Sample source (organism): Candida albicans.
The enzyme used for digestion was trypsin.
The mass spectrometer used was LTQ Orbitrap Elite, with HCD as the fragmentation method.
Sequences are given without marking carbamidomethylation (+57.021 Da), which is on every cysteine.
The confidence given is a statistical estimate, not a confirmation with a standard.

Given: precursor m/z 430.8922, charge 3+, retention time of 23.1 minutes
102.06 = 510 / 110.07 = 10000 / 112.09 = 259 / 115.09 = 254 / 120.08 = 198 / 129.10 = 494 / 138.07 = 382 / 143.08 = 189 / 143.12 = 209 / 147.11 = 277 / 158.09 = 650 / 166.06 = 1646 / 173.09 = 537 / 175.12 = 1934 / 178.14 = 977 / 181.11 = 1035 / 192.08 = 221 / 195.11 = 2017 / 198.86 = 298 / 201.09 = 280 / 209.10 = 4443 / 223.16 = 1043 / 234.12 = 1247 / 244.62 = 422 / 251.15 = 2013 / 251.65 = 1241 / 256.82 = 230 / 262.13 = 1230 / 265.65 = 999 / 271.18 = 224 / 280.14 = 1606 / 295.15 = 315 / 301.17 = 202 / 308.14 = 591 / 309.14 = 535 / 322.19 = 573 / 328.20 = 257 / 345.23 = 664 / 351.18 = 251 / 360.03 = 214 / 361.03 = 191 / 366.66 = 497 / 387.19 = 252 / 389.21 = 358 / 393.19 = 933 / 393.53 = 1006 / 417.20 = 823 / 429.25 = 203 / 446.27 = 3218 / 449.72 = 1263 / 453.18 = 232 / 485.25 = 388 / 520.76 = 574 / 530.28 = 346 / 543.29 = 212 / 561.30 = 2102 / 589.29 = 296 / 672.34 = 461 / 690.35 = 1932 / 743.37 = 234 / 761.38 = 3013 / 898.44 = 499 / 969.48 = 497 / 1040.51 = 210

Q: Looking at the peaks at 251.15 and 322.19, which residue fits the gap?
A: Difference 71.04, in line with alanine (A) (residue mass 71.04).

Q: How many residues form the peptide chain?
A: The peptide has 12 residues.

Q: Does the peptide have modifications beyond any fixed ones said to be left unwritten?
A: No, nothing to report.

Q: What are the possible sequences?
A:
#1 LHAAHAEDTGLR	0.99

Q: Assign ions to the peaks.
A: 175.12 [y1], 345.23 [y3], 446.27 [y4], 561.30 [y5], 690.35 [y6], 761.38 [y7], 898.44 [y8], 449.72 [y8++], 969.48 [y9], 485.25 [y9++], 1040.51 [y10], 520.76 [y10++], 589.29 [y11++], 251.15 [b2], 322.19 [b3], 530.28 [b5], 265.65 [b5++], 301.17 [b6++], 158.09 [y1-NH3], 271.18 [y2-NH3], 328.20 [y3-NH3], 429.25 [y4-NH3], 543.29 [y5-H2O], 672.34 [y6-H2O], 743.37 [y7-H2O], 223.16 [a2], 115.09 [internal AA-CO], 143.08 [internal AA], 173.09 [internal AE-CO], 181.11 [internal HA-CO], 201.09 [internal AE], 209.10 [internal HA], 280.14 [internal HAA], 351.18 [internal AAHA], 417.20 [internal HAAH], 453.18 [internal HAED], 102.06 [Imm-E], 110.07 [Imm-H], 112.09 [Imm-R-NH3]

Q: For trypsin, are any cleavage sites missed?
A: No missed sites.

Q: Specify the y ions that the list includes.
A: y1, y3, y4, y5, y6, y7, y8, y9, y10 and y11.